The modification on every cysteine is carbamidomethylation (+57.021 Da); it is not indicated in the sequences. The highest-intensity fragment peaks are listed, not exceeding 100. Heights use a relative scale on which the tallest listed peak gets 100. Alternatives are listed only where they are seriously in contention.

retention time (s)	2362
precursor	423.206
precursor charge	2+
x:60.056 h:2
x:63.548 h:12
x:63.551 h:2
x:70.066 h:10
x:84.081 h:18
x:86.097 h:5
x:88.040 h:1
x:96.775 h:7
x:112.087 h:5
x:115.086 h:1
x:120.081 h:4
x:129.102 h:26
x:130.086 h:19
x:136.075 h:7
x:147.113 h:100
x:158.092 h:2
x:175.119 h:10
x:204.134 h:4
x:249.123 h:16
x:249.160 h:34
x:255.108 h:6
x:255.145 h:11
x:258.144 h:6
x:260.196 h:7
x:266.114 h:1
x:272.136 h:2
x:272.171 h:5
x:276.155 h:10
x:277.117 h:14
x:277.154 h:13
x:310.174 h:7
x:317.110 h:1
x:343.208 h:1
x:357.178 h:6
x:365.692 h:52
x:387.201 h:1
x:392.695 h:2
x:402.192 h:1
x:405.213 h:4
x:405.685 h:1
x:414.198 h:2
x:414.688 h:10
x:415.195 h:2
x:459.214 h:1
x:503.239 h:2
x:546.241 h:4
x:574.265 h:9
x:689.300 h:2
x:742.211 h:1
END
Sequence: DRACAPR
Conf.: 99%
Formula: C32H56N14O11S | Monoisotopic mass: 844.3974 Da | Explained intensity: 27% | Cleavages seen: 6 of 6 | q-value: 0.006 | Residues whose order the peaks leave open: none
Assigned peaks: 70.066 Imm-P, 88.040 a1, 112.087 Imm-R-NH3, 158.092 y1-NH3, 175.119 y1, 255.108 b2-NH3, 255.145 y2-NH3, 272.136 b2, 272.171 y2, 343.208 y3, 357.178 y6-NH3(2+), 365.692 y6(2+), 414.198 p-H2O(2+), 414.688 p-NH3(2+), 459.214 int. RACA, 503.239 y4

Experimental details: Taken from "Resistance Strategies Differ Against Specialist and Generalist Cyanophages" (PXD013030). Experimental condition: organism: Synechococcus; treatment: cyanophage infection. The protease here was trypsin. Fragmentation by HCD; spectra measured on Q Exactive.